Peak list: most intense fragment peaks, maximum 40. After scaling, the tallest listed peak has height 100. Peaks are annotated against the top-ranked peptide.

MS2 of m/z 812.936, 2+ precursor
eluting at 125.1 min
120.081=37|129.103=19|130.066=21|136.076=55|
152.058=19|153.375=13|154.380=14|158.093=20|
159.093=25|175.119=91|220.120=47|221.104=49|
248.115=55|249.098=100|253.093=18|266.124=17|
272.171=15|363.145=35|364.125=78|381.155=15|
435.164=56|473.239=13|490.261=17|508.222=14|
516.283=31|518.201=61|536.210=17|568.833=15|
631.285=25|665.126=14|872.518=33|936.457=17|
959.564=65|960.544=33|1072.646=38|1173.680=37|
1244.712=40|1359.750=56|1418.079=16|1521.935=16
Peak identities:
* 175.119 = y1 +R
* 490.261 = y4 +SLD
* 872.518 = y8
* 959.564 = y9 +S
* 1072.646 = y10 +L
* 1173.680 = y11 +T
* 1244.712 = y12 +A
* 1359.750 = y13 +D
* 266.124 = b2 +QH
* 381.155 = b3 +D
* 158.093 = y1-NH3
* 473.239 = y4-NH3
* 248.115 = b2-H2O
* 249.098 = b2-NH3
* 363.145 = b3-H2O
* 364.125 = b3-NH3
* 435.164 = b4-NH3
* 536.210 = b5-NH3
* 253.093 = int HD
Candidates, best first: {"QHDATLSGVLLSLDR": 0.99}
Modified residues: none
Molecular formula: C69H117N21O24
Intensity explained: 59%
Bond coverage: 8 of 14
Measured neutral mass: 1623.857 Da

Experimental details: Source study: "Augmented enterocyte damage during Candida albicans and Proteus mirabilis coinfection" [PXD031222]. The study covers Candida albicans and Proteus mirabilis HI4320. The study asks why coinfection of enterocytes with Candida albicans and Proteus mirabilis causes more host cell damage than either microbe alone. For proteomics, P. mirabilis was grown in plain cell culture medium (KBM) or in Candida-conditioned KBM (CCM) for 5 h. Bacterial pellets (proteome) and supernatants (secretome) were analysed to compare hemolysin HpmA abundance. Conditions of this sample: strain: HI4320; medium: KBM cell culture medium; treatment: none (unconditioned medium); time: 5 h. Digestion: trypsin. Acquisition was done on Q Exactive HF.